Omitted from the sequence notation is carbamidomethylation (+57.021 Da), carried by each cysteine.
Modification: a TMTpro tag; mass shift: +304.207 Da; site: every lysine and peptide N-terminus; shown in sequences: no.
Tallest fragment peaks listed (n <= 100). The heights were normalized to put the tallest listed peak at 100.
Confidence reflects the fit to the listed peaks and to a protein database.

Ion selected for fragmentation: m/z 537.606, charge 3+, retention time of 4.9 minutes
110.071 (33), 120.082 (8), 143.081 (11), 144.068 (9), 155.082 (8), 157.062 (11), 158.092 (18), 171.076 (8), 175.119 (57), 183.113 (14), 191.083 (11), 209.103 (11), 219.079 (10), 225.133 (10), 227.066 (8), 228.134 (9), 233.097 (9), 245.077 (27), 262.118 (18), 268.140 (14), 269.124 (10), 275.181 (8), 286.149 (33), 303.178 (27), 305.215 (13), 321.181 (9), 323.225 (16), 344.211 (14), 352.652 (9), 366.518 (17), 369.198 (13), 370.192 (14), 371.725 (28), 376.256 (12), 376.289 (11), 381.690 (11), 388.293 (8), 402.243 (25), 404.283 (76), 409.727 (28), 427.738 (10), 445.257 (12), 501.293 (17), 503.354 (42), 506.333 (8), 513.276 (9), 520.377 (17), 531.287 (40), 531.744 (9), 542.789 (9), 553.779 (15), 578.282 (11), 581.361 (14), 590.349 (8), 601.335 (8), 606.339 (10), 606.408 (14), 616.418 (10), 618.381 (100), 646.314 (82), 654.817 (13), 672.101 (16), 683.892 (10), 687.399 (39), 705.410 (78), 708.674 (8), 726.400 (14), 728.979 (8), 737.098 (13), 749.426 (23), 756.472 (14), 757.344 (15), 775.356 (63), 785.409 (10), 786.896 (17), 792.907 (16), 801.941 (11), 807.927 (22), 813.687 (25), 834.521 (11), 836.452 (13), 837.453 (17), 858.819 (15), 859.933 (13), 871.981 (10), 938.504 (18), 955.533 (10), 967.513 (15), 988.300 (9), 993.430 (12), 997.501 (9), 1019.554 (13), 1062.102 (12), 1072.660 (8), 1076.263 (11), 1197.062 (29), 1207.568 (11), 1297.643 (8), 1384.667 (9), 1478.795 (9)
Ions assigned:
- 618.381: b3
- 646.314: y5
- 705.410: b4
- 404.283: b1
- 775.356: y6
- 175.119: y1
- 503.354: b2
- 531.287: y4
- 687.399: b4-H2O
- 286.149: y2-NH3
- 303.178: y2
- 245.077: int. ED
- 402.243: y3
- 158.092: y1-NH3
- 757.344: y6-H2O
- 836.452: b5
- 305.215: whole tag
- 993.430: y8
- 376.289: a1
- 191.083: int. SM-CO
- 219.079: int. SM
- 228.134: int. VQ
- 513.276: y4-H2O
- 227.066: int. ED-H2O
Proposed sequence: VVDSMEDEVQR
How sure: 99%
Calculated mass: 1609.7942 Da
Matched intensity: 45%
Neutral mass: 1609.796 Da

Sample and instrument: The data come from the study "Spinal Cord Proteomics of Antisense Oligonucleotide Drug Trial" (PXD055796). The sample was obtained from Homo sapiens. Sample details: run type: fraction series; material: spinal cord tissue; extract: high-pH reversed-phase peptide fraction; fraction: 25. Digestion of the proteins employed trypsin. The peptide ions were fragmented by HCD; the mass spectrometer was Orbitrap Astral.